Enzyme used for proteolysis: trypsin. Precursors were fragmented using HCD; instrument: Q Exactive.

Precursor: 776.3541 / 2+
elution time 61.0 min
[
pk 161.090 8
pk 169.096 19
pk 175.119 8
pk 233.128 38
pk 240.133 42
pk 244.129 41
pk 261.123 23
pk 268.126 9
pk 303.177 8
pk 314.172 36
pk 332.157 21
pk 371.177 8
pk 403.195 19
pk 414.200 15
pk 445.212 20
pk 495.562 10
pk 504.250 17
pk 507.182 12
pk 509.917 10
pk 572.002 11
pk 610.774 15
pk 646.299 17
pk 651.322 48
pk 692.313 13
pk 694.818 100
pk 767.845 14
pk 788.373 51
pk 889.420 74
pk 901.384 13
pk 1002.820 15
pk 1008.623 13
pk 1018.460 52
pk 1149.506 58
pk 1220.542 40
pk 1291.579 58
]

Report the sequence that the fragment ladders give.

The precursor, m/z 776.3541 with charge state 2+, has neutral mass 1550.694 Da.

y series from the C-terminal end, starting value H2O + H+ (19.018):
y1 175.119: +156.101 = R
y2 303.177: +128.058 = Q
y(n) 504.250: +201.073 = a gap (could be N + S, in either order)
y(n) 651.322: +147.072 = F
y(n) 788.373: +137.051 = H
y(n) 889.420: +101.047 = T
y(n) 1018.460: +129.040 = E
y(n) 1149.506: +131.046 = M
y(n) 1220.542: +71.036 = A
y(n) 1291.579: +71.037 = A
Gap from the last y ion to MH+: 260.12 = a gap (could be L/I + M(+15.99), or P + Y, in either order)

b ladder from the N-terminus, baseline proton = 1.007:
b2 261.123: +260.116 = a gap (could be L/I + M(+15.99), or P + Y, in either order)
b3 332.157: +71.034 = A
b4 403.195: +71.038 = A
b(n) 901.384: +498.189 = an unassigned stretch

Partial sequence: [gap 260.116]AAMETHF[gap 201.073]QR.

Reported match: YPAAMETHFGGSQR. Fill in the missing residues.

YP accounts for the 260.116 gap (calc. 260.116).
GGS accounts for the 201.073 gap (calc. 201.075).
Calculated mass 1550.694 Da; observed 1550.694 Da.

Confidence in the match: very strong
Matched peaks:
mz,ion
175.119,y_1
303.177,y_2
504.250,y_5
651.322,y_6
788.373,y_7
889.420,y_8
445.212,y_8^2
1018.460,y_9
1149.506,y_10
1220.542,y_11
610.774,y_11^2
1291.579,y_12
646.299,y_12^2
694.818,y_13^2
261.123,b_2
332.157,b_3
403.195,b_4
901.384,b_8
233.128,a_2
767.845,prec-17^2
169.096,int(PA)
240.133,int(PAA)